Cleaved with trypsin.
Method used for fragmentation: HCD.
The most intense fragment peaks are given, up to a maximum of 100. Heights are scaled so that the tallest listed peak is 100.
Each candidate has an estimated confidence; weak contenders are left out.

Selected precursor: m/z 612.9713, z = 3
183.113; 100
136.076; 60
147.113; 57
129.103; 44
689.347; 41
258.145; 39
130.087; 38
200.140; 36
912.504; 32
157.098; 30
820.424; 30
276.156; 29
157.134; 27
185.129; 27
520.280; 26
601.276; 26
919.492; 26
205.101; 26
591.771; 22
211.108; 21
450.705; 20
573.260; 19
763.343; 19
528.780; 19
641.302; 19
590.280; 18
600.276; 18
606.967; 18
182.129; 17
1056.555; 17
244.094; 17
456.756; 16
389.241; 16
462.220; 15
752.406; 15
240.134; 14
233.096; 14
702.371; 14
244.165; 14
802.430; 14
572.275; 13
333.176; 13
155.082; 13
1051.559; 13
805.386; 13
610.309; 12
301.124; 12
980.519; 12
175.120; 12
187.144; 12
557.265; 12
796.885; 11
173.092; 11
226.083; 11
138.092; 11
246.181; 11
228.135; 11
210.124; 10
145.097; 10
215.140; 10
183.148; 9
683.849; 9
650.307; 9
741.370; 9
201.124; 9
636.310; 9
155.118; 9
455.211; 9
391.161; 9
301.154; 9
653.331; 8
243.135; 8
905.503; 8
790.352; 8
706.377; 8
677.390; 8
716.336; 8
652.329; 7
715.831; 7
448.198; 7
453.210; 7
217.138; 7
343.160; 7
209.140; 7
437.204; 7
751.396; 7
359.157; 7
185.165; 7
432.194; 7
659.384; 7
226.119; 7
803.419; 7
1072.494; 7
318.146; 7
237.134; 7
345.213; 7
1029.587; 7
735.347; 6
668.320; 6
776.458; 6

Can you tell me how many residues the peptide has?
A total of 15 residues.

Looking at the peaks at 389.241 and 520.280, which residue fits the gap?
The gap equals 131.039 and corresponds to methionine (M), which has a residue mass of 131.040.

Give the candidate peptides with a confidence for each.
QVENFYHVNSVMIEK
Posterior probability: 99%

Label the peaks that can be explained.
ion	m/z
Imm-Y	136.076
y1	147.113
y1-H2O	129.103
y6-NH3	689.347
y2-H2O	258.145
y1-NH3	130.087
a2	200.140
y7	820.424
y2	276.156
y4	520.280
b10-NH3(2+)	601.276
y8	919.492
b2-NH3	211.108
b7-H2O(2+)	450.705
b6-H2O	763.343
y9(2+)	528.780
b5-H2O	600.276
prec-H2O(3+)	606.967
y9	1056.555
int(EN)	244.094
y3	389.241
y13(2+)	805.386
y10(2+)	610.309
b9-H2O(2+)	557.265
y13-NH3(2+)	796.885
int(EN-H2O)	226.083
b2	228.135
b2-H2O	210.124
int(IE-CO)	215.140
y11(2+)	683.849
b11-H2O(2+)	650.307
int(ENF)	391.161
int(VNS)	301.154
int(IE)	243.135
y6	706.377
b12-H2O(2+) M+1	716.336
b12-H2O(2+)	715.831
int(FYH)	448.198
b4-H2O	453.210
int(VEN)	343.160
int(HV-CO)	209.140
int(NSVM)	432.194
int(SVM)	318.146
int(HV)	237.134

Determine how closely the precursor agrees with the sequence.
The theoretical value, m/z 612.9698, yields a relative error of +2.4 ppm.